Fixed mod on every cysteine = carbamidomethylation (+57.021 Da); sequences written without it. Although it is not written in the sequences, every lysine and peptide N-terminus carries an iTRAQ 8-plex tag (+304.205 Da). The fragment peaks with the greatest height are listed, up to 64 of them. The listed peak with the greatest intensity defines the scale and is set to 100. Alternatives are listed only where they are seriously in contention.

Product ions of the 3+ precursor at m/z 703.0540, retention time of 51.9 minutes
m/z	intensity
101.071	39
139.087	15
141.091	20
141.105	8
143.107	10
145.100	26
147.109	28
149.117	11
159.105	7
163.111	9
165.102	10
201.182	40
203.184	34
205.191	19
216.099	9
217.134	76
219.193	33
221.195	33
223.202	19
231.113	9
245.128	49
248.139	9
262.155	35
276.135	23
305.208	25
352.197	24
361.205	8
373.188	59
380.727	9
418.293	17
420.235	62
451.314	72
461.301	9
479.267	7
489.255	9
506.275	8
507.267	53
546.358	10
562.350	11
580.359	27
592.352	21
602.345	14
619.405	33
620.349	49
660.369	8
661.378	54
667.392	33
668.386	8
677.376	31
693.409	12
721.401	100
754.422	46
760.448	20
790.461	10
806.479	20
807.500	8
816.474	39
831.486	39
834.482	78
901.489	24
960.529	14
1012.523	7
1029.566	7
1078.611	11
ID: DSLTLPFQFSSEK
Estimated confidence: 0.99
PTMs: only the fixed ones
Chemical formula: C82[13C]14H151N21[15N]2O29
Calculated monoisotopic mass: 2106.1458 Da
Precursor error: -2.7 ppm
Matched intensity: 57%
Peak assignments: {"b(4)": 721.401, "b(5)": 834.482, "PF-28 internal": 217.134, "y(1)": 451.314, "b(1)": 420.235, "PFQ internal": 373.188, "b(2)": 507.267, "b(3)": 620.349, "PF internal": 245.128, "y(4)": 754.422, "immonium Q": 101.071, "b(5)-18": 816.474, "y(3)": 667.392, "y(2)": 580.359, "y(5)": 901.489, "FQ internal": 276.135, "a(3)": 592.352, "b(3)-18": 602.345, "a(4)": 693.409, "y(2)-18": 562.350, "b(7)": 1078.611, "b(2)-18": 489.255, "FQ-28 internal": 248.139, "y(6)-18^2": 506.275, "a(2)": 479.267, "y(6)-17": 1012.523, "y(6)": 1029.566}

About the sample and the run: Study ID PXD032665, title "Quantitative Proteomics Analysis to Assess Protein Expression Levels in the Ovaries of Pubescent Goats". Species: Capra hircus. Experimental condition: strain: Anhui white goat; material: ovary; itraq mix: prepubertal and pubertal ovaries. enzyme=trypsin. Instrument for these spectra: Q Exactive HF.